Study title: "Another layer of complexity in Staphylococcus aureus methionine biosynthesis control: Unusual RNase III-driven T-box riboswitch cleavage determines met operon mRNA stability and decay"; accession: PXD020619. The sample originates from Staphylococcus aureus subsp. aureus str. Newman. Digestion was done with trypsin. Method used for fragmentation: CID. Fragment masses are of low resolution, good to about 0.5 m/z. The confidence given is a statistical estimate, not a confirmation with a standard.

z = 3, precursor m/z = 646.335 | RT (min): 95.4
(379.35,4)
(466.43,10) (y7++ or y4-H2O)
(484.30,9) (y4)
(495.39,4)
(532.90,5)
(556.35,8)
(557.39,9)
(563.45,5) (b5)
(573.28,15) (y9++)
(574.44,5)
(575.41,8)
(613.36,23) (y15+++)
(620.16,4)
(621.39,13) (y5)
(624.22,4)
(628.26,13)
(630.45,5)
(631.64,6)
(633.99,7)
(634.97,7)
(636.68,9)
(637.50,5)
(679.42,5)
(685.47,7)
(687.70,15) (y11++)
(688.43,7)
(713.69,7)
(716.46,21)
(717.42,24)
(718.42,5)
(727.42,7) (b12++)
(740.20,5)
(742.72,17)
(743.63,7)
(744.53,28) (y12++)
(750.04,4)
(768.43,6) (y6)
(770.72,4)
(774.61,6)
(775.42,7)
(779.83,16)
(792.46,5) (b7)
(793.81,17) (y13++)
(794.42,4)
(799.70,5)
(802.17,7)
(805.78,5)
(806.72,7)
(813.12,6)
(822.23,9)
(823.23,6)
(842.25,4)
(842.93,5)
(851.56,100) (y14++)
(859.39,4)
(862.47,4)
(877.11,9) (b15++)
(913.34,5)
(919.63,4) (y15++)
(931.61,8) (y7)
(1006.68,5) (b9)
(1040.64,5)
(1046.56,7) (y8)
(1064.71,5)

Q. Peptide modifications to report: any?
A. Yes: a heavy SILAC label on K2 and a heavy SILAC label on R16.

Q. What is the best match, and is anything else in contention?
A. VK[Label:13C(6)15N(2)]DVINDVDYFHALDR[Label:13C(6)15N(4)]
Assignment confidence: confident, 99%

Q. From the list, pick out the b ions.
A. b5, b7, b9, b12 and b15.

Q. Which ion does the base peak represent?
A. m/z: 851.56 | Ion: y14++ | Description: the last 14 residues (DVINDVDYFHALDR), charge 2+

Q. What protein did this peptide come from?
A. Pyridoxal phosphate homeostasis protein (NWMN_1098, A0A0H3K8A7), residues 84 to 99.

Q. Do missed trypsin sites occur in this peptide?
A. None were missed.